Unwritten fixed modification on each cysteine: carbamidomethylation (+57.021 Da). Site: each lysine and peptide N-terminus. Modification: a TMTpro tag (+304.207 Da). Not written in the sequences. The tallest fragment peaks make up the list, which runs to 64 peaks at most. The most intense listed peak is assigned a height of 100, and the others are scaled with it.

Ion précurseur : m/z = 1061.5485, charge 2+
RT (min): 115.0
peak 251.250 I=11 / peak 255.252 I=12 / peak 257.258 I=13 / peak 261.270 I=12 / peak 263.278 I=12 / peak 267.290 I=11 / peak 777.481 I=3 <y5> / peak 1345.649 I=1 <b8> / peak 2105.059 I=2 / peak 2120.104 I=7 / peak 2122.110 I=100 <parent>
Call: FICNDDIYPGTAK - low
Neutral mass: 2121.082 Da

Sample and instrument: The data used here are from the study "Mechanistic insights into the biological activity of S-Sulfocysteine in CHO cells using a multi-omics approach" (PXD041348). The sample derives from Cricetulus griseus. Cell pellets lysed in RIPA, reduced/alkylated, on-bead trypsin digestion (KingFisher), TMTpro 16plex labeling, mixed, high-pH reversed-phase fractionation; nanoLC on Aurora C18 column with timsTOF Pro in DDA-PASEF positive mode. The sample: run type: fraction series; strain: CHO-K1 GS; material: cells; extract: tryptic peptides, high pH reversed-phase fraction; fraction: fraction 3. Digested with trypsin. For these measurements the instrument was timsTOF Pro.